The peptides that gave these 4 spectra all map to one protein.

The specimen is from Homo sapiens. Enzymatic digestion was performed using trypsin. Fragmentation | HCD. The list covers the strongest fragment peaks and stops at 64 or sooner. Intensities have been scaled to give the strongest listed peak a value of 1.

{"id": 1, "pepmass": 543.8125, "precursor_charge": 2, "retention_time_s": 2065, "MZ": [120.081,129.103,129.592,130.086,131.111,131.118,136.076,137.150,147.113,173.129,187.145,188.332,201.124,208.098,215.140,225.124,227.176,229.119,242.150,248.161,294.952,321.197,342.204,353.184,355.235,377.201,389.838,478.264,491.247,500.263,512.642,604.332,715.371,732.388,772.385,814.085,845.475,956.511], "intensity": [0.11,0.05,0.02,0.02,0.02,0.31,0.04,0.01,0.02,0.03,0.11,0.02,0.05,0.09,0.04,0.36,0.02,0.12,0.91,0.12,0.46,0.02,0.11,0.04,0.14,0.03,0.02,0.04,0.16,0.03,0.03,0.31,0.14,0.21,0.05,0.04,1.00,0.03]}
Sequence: LQLQLNETK
Confidence: 99%
Peak assignments:
mz,ion
845.48,y7
242.15,b2
225.12,b2-NH3
604.33,y5
732.39,y6
491.25,y4
355.24,b3
248.16,y2
129.10,y1-H2O
478.26,y8-H2O^2+
377.20,y3
956.51,y8-NH3
147.11,y1
130.09,y1-NH3

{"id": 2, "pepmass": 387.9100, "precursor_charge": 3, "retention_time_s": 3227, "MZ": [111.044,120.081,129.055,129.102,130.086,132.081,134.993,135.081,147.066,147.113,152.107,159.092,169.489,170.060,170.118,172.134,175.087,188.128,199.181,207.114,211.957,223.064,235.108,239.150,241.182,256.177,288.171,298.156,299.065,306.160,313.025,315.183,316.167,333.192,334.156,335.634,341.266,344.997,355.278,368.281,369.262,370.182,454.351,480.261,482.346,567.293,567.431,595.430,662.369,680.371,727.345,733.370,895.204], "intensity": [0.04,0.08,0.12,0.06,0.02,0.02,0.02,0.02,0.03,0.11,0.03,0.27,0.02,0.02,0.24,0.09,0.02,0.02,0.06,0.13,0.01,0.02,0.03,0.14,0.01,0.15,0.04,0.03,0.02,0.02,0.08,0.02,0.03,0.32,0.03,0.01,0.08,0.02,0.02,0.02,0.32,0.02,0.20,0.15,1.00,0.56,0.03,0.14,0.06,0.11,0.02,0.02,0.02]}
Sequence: VRLLLSFWK
Confidence: 99%
Peak assignments:
mz,ion
482.35,b4
567.29,y4
333.19,y2
369.26,b3
159.09,immonium W
454.35,a4
480.26,y3
256.18,b2
595.43,b5
239.15,b2-NH3
207.11,internal-SF-CO
680.37,y5
147.11,y1
120.08,b2-NH3^2+
341.27,a3
662.37,y5-H2O
129.10,y1-H2O
235.11,internal-SF
316.17,y2-NH3
567.43,a5
334.16,internal-FW
315.18,y2-H2O
306.16,internal-FW-CO
130.09,y1-NH3

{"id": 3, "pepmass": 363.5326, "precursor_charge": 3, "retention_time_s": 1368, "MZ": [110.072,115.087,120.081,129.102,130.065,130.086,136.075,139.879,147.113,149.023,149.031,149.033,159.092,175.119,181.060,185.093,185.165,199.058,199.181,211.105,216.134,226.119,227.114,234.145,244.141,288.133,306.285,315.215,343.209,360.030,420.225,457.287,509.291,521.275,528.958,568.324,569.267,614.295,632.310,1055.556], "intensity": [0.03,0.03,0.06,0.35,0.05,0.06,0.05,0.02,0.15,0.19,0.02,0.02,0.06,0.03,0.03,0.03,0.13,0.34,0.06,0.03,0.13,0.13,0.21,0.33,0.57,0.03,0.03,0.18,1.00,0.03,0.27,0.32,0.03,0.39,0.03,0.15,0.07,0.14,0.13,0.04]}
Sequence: SRVPQTWSK
Confidence: 99%
Peak assignments:
mz,ion
343.21,b3
244.14,b2
521.28,y4
129.10,y1-H2O
234.15,y2
420.23,y3
227.11,b2-NH3
315.22,a3
568.32,b5
147.11,y1
226.12,internal-PQ
216.13,y2-H2O
632.31,y5-NH3
159.09,immonium W
130.09,y1-NH3
288.13,internal-TW

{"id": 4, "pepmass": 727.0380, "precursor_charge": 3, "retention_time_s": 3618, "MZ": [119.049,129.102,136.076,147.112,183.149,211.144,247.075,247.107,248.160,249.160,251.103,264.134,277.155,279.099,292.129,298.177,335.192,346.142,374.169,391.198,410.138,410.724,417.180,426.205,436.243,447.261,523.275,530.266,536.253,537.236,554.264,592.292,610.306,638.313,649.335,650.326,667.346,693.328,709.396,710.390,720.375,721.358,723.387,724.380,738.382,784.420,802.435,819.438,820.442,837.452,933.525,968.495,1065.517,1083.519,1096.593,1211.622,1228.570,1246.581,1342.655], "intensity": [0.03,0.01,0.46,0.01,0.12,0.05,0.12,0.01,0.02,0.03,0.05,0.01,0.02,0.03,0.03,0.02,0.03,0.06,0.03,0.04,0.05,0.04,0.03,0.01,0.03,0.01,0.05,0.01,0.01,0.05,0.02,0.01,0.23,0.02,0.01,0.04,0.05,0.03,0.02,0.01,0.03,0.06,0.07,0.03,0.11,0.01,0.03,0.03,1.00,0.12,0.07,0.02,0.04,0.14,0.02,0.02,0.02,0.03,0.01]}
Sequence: QYVYIAVMDYLPISSTSTK
Confidence: 99%
Peak assignments:
mz,ion
820.44,y8
136.08,immonium Y
610.31,y6
1083.52,b9
247.08,internal-MD
837.45,b7
183.15,internal-LP-CO
738.38,b6
933.53,y9
723.39,y7
721.36,y13^2+
346.14,internal-VMD
523.28,y5
410.14,internal-MDY
211.14,internal-LP
251.10,internal-DY-CO
667.35,b5
537.24,b4-NH3
650.33,b5-NH3
410.72,y8^2+
1065.52,b9-H2O
391.20,b3
1246.58,b10
819.44,b7-H2O
417.18,internal-AVMD
802.44,y8-H2O
374.17,b3-NH3
720.38,b6-H2O
335.19,y3
279.10,internal-DY
249.16,internal-YI-CO
292.13,b2
436.24,y4
1211.62,y11
968.50,b8
1096.59,y10
277.16,internal-YI
554.26,b4
1228.57,b10-H2O
298.18,internal-PIS
248.16,y2
710.39,a6
447.26,internal-VYIA
649.34,b5-H2O
147.11,y1
592.29,y6-H2O
1342.66,y12
426.21,internal-YVY
264.13,a2
536.25,b4-H2O
129.10,y1-H2O

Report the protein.
Inactive phospholipase D5 (PLD5, Q8N7P1).

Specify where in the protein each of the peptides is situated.
SRVPQTWSK (277-285), LQLQLNETK (297-305), QYVYIAVMDYLPISSTSTK (338-356), VRLLLSFWK (378-386).

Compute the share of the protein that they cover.
The coverage comes to 46 of 536 residues, or 9%.